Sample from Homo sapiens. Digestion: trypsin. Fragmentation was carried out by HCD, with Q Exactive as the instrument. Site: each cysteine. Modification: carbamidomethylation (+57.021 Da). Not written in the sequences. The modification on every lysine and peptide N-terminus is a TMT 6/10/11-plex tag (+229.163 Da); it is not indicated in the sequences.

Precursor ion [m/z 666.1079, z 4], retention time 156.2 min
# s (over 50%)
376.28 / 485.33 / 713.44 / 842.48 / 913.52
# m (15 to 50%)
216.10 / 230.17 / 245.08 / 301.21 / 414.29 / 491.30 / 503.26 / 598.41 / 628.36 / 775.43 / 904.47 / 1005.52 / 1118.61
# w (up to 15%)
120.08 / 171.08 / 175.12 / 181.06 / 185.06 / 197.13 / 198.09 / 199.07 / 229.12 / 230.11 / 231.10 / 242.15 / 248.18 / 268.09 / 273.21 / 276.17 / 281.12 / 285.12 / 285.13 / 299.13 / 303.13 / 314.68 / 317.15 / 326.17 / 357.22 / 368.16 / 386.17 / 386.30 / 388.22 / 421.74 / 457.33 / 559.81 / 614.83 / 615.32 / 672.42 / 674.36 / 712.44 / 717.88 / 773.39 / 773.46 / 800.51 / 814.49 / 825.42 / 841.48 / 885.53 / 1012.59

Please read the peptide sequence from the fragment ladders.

For precursor m/z 666.1079 and charge 4+: neutral mass 2660.402 Da.

We read the y series from the C-terminus, starting from water plus a proton (19.018):
y1 376.28: +357.26 = K(+229.16)
y2 491.30: +115.02 = D
y3 628.36: +137.06 = H
y4 775.43: +147.07 = F
y5 904.47: +129.04 = E
y6 1005.52: +101.05 = T
y7 1118.61: +113.09 = L/I
Beyond the last y ion, up to the whole peptide (MH+): 1542.80 = a stretch of undetermined residues

b series read N-terminus first; origin at a proton (1.007):
b1 301.21: +300.20 = A with the terminal +229.16
b2 414.29: +113.08 = L/I
b3 485.33: +71.04 = A
b4 598.41: +113.08 = L/I
b5 713.44: +115.03 = D
b6 842.48: +129.04 = E
b7 913.52: +71.04 = A
b8 1012.59: +99.07 = V

Between the cleavages of b 1012.59 and y 1118.61, by the precursor mass: 531.22 = a stretch of undetermined residues

Reading, N- to C-terminus: ALALDEAV(531.22 Da)LTEFHDK (unresolved stretches are given as masses). Mass does not tell L from I, so L stands for either.

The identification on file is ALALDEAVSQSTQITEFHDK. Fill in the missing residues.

531.22: SQSTQ, 531.229 by calculation
Whole peptide: calculated 2660.406 Da, measured 2660.402.

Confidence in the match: firm
Assigned peaks:
| m/z | ion |
|---|---|
| 713.44 | b5 |
| 842.48 | b6 |
| 485.33 | b3 |
| 913.52 | b7 |
| 376.28 | y1 |
| 598.41 | b4 |
| 628.36 | y3 |
| 1005.52 | y6 |
| 491.30 | y2 |
| 775.43 | y4 |
| 230.17 | tag ion |
| 245.08 | internal DE |
| 414.29 | b2 |
| 216.10 | internal SQ |
| 301.21 | b1 |
| 904.47 | y5 |
| 1118.61 | y7 |
| 503.26 | y6^2 |
| 314.68 | y3^2 |
| 814.49 | a6 |
| 230.11 | internal TQ |
| 299.13 | internal QST-18 |
| 717.88 | y10^2 |
| 615.32 | y8-17^2 |
| 559.81 | y7^2 |
| 120.08 | Imm-F |
| 388.22 | y4^2 |
| 229.12 | internal LD |
| 674.36 | y9^2 |
| 825.42 | y12^2 |
| 317.15 | internal QST |
| 885.53 | a7 |
| 1012.59 | b8 |
| 273.21 | a1 |
| 303.13 | internal SQS |
| 386.30 | a2 |
| 457.33 | a3 |
| 285.12 | internal SQS-18 |
| 773.39 | y11-17^2 |
| 285.13 | internal FH |
| 231.10 | internal TE |
| 198.09 | internal SQ-18 |
| 614.83 | y8-18^2 |
| 242.15 | internal QI |